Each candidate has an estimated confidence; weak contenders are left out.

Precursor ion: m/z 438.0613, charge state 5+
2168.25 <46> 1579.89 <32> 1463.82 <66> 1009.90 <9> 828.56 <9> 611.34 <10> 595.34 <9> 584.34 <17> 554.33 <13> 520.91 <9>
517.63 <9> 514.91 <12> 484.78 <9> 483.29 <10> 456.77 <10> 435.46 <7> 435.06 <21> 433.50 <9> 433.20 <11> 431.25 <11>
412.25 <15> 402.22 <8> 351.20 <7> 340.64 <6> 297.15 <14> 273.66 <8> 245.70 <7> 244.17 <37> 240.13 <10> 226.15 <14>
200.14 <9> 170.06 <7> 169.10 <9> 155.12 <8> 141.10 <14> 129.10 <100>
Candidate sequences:
* KAPAQKVPAQKATGQKAAPAPK (confidence 0.90)
Molecular formula: C97H168N30O27
Theoretical neutral mass: 2185.2695 Da
Mass error: +0.3 ppm
Intensity explained: 53%
From protein: Large ribosomal subunit protein eL14 (RPL14, P50914)
Position in protein: 172-193
Neutral mass: 2185.270 Da
Order taken from the database: K1-A2, P3-V7, P8-Q10, K11-A12, T13-K16, P19-A20, P21-K22
Annotation:
2168.25 <46>(n/a) 1579.89 <32>(n/a) 1463.82 <66>(y15) 1009.90 <9>(n/a) 828.56 <9>(n/a) 611.34 <10>(n/a) 595.34 <9>(n/a) 584.34 <17>(y12++) 554.33 <13>(y6) 520.91 <9>(n/a)
517.63 <9>(n/a) 514.91 <12>(n/a) 484.78 <9>(y10++) 483.29 <10>(y5) 456.77 <10>(n/a) 435.46 <7>(n/a) 435.06 <21>(n/a) 433.50 <9>(n/a) 433.20 <11>(n/a) 431.25 <11>(n/a)
412.25 <15>(y4) 402.22 <8>(n/a) 351.20 <7>(b4-NH3) 340.64 <6>(n/a) 297.15 <14>(internal PAQ) 273.66 <8>(n/a) 245.70 <7>(n/a) 244.17 <37>(y2) 240.13 <10>(b5-NH3++) 226.15 <14>(y2-H2O)
200.14 <9>(b2) 170.06 <7>(n/a) 169.10 <9>(n/a) 155.12 <8>(n/a) 141.10 <14>(n/a) 129.10 <100>(y1-H2O)

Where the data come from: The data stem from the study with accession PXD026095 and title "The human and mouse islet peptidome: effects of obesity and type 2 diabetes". Species in the dataset: Homo sapiens and Mus musculus. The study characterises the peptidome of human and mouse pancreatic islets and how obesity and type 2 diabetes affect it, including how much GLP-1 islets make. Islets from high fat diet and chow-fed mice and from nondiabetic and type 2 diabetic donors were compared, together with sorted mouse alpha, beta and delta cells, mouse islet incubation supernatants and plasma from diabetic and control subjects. Sample preparation did not include digestion with a protease. Instrument = Q Exactive.